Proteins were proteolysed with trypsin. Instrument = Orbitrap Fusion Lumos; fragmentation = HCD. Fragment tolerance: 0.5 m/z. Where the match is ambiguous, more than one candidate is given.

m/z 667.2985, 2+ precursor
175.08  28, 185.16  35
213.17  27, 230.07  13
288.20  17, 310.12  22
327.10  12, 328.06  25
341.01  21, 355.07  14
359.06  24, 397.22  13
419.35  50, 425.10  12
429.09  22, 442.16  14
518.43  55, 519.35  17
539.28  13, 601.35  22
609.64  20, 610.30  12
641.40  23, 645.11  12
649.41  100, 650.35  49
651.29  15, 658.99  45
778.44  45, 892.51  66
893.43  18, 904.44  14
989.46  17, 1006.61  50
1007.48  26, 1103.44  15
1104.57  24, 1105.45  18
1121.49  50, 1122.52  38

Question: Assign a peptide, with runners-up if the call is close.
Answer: DPDNNEMVMIR
Match confidence: 0.99
Other candidates: none in contention

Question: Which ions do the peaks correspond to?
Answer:
  175.08 y1
  185.16 a2
  213.17 b2
  288.20 y2
  310.12 b3-H2O
  328.06 b3
  419.35 y3
  425.10 b4-NH3
  442.16 b4
  518.43 y4
  519.35 y4 iso1
  539.28 b5-NH3
  649.41 y5
  650.35 y5 iso1
  778.44 y6
  892.51 y7
  893.43 y7 iso1
  989.46 y8-NH3
  1006.61 y8
  1007.48 y8 iso1
  1104.57 y9-NH3
  1105.45 y9-NH3 iso1
  1121.49 y9
  1122.52 y9 iso1

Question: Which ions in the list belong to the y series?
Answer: y1, y2, y3, y4, y5, y6, y7, y8 and y9.

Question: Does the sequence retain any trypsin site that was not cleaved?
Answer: No, none.

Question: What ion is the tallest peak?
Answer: The peak at m/z 649.41 is assigned to y5, which represents the last 5 residues (MVMIR), charge 1+.

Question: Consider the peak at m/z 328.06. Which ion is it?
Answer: The ion b3 accounts for m/z 328.06: the first 3 residues (DPD), charge 1+.